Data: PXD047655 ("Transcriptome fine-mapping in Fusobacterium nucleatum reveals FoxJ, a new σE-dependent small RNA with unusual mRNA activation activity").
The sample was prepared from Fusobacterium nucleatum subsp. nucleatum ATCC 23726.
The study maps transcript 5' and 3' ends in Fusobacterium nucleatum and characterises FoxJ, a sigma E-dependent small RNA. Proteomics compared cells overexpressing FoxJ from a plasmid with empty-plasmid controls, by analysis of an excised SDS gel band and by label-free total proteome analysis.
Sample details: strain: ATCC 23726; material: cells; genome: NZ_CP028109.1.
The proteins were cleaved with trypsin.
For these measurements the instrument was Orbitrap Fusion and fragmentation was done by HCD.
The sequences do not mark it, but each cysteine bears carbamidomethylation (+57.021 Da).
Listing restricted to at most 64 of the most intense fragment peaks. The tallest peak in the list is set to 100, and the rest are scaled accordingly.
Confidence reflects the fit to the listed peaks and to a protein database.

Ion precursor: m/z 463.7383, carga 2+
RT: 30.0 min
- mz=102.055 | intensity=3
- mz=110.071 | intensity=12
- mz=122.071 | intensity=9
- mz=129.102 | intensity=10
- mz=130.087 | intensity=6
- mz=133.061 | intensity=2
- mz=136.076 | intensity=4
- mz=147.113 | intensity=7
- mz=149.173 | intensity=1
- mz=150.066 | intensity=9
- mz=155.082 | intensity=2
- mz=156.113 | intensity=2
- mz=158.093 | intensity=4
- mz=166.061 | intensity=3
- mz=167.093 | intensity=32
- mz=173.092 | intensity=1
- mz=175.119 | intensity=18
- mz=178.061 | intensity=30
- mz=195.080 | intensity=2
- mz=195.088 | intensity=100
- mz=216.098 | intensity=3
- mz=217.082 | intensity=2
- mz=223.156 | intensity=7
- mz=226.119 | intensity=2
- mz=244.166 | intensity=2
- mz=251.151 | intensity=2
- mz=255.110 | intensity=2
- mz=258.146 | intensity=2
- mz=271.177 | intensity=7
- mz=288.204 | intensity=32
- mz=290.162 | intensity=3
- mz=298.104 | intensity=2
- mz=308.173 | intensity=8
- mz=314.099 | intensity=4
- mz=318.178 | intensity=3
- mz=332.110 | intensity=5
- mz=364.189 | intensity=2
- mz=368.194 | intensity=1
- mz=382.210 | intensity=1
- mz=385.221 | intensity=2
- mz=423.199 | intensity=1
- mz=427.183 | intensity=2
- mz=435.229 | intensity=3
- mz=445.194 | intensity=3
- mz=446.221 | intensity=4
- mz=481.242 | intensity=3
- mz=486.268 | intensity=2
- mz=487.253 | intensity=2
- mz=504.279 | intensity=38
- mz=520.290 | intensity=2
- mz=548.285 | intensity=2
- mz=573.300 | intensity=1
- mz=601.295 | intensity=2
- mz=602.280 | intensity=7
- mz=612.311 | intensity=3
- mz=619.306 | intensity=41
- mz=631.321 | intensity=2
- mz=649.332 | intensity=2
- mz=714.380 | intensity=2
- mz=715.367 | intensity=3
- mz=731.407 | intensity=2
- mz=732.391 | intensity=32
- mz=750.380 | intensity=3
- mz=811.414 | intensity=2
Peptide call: SQVPPEGGR
How sure: 45%
Fragment ions: 175.119 y1+, 612.311 y6+, 216.098 b2+, 158.093 y1-NH3+, 102.055 imm E